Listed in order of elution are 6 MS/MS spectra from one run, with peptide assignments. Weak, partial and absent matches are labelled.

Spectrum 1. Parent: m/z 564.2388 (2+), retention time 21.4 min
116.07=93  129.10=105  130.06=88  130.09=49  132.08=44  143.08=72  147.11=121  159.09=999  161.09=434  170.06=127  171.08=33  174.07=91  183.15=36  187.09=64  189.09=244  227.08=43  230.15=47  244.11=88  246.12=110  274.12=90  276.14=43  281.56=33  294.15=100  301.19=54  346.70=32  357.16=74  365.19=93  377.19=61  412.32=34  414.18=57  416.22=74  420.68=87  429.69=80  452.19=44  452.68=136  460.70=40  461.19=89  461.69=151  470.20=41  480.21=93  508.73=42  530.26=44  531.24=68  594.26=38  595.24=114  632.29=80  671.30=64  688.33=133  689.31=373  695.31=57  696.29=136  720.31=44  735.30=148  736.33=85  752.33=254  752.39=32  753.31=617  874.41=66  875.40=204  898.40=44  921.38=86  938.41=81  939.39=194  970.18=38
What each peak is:
m/z 129.10: y1-H2O
m/z 130.09: y1-NH3
m/z 147.11: y1
m/z 159.09: Imm-W
m/z 161.09: a2
m/z 171.08: b2-H2O
m/z 189.09: b2
m/z 230.15: y2-CH4SO
m/z 244.11: WG internal
m/z 246.12: SW-CO internal
m/z 274.12: SW internal
m/z 276.14: y2-H2O
m/z 294.15: y2
m/z 301.19: y3-CH4SO
m/z 357.16: b3-H2O
m/z 365.19: y3
m/z 414.18: b4-H2O
m/z 416.22: y4-CH4SO
m/z 461.19: y8-H2O++
m/z 461.69: y8-NH3++
m/z 470.20: y8++
m/z 480.21: y4
m/z 531.24: y5-CH4SO
m/z 595.24: y5
m/z 632.29: y6-CH4SO
m/z 689.31: y7-CH4SO
m/z 696.29: y6
m/z 735.30: y7-H2O
m/z 753.31: y7
m/z 875.40: y8-CH4SO
m/z 921.38: y8-H2O
m/z 939.39: y8
First choice: TSWGTN(+0.98)DAM(+15.99)K
Estimated confidence: 0.98
Alternatives: none
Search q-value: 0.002

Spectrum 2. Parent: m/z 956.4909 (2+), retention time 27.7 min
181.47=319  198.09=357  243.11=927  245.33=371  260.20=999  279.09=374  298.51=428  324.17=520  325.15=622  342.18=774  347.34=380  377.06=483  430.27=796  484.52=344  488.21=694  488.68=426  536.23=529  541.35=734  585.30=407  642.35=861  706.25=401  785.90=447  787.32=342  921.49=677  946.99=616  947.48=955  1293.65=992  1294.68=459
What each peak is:
m/z 243.11: b2
m/z 260.20: y2
m/z 324.17: b3-H2O
m/z 325.15: b3-NH3
m/z 342.18: b3
m/z 488.21: b4-NH3
m/z 921.49: y9
m/z 946.99: p-H2O++
m/z 947.48: p-NH3++
m/z 1293.65: y12
First choice: QNVYLEDKTTGTVSDLK as its M+1 isotope
Estimated confidence: 0.90
Alternatives: none
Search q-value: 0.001

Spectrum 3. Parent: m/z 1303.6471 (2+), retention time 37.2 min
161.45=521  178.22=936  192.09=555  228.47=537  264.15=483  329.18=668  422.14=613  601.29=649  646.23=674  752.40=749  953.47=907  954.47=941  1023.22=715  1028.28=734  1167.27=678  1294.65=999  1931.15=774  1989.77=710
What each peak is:
m/z 329.18: TNL internal
m/z 601.29: b6
m/z 752.40: y6
m/z 953.47: y8
m/z 954.47: y8 isotope
m/z 1294.65: y11
First choice: GSQTNLLGNNPSQDLINSFSNEKK as its M+1 isotope
Estimated confidence: 0.60
Alternatives: something else, probability 0.40

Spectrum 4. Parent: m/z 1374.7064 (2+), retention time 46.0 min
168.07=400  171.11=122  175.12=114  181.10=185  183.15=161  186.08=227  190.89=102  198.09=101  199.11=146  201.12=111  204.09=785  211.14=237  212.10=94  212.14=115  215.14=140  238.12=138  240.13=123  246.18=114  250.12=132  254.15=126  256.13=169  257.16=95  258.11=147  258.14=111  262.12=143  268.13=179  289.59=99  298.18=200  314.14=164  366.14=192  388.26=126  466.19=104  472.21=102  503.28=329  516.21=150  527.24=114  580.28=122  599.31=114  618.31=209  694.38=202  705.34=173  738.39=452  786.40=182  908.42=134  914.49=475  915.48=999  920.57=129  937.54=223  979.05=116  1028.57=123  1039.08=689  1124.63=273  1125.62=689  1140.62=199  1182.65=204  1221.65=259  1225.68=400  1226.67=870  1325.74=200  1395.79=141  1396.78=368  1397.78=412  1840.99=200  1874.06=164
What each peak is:
m/z 246.18: y2
m/z 258.11: DAA internal
m/z 262.12: b2
m/z 298.18: VTP internal
m/z 388.26: y4
m/z 503.28: y5
m/z 618.31: y6
m/z 705.34: y7
m/z 908.42: b8
m/z 915.48: y9
m/z 1028.57: y10
m/z 1125.62: y11
m/z 1226.67: y12
m/z 1325.74: y13
m/z 1396.78: y14
m/z 1397.78: y14 isotope
m/z 1840.99: y18
First choice: FNPTSM(+15.99)TITETIAVTPLPLSN(+0.98)DAAVK
Estimated confidence: 0.95
Alternatives: none
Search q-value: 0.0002

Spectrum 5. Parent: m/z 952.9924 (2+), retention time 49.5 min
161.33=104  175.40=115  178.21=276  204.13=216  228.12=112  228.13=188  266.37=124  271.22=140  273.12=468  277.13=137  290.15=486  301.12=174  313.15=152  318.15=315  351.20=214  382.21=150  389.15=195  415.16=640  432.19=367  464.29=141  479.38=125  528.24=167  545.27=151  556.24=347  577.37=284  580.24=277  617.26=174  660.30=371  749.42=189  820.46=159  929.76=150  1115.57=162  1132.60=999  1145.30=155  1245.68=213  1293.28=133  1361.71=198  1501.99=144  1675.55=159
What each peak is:
m/z 204.13: y2
m/z 228.13: NL internal
m/z 290.15: a2
m/z 301.12: b2-NH3
m/z 313.15: PNT internal
m/z 318.15: b2
m/z 351.20: y3
m/z 415.16: b3-NH3
m/z 432.19: b3
m/z 464.29: y4
m/z 528.24: b4-NH3
m/z 545.27: b4
m/z 556.24: PNTAGD internal
m/z 577.37: y5
m/z 660.30: b5
m/z 749.42: y7
m/z 820.46: y8
m/z 1115.57: y11-NH3
m/z 1132.60: y11
m/z 1245.68: y12
First choice: (+26.02)-QYNLDLPNTAGDILFGK
Estimated confidence: 0.85
Alternatives: something else, probability 0.15
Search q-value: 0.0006

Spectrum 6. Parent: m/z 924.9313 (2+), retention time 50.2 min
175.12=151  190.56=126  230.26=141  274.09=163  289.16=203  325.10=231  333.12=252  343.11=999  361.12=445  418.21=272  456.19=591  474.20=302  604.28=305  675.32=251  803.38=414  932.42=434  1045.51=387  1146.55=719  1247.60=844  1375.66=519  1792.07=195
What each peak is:
m/z 175.12: y1
m/z 274.09: b2
m/z 289.16: y2
m/z 333.12: a3
m/z 343.11: b3-H2O
m/z 361.12: b3
m/z 418.21: y3
m/z 456.19: b4-H2O
m/z 474.20: b4
m/z 604.28: y4
m/z 675.32: y5
m/z 803.38: y6
m/z 932.42: y7
m/z 1045.51: y8
m/z 1146.55: y9
m/z 1247.60: y10
m/z 1375.66: y11
First choice: (+27.99)-MNSLQTTIEQAWENR
Estimated confidence: 0.90
Alternatives: none
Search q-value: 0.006

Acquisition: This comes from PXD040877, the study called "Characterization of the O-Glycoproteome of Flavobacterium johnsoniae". Sample: Flavobacterium johnsoniae UW101. Recorded for this sample: strain: UW101; extract: SDS-PAGE gel bands, trypsin digest. The peptides come from proteins digested with trypsin. Analysis was carried out on Orbitrap Fusion Lumos.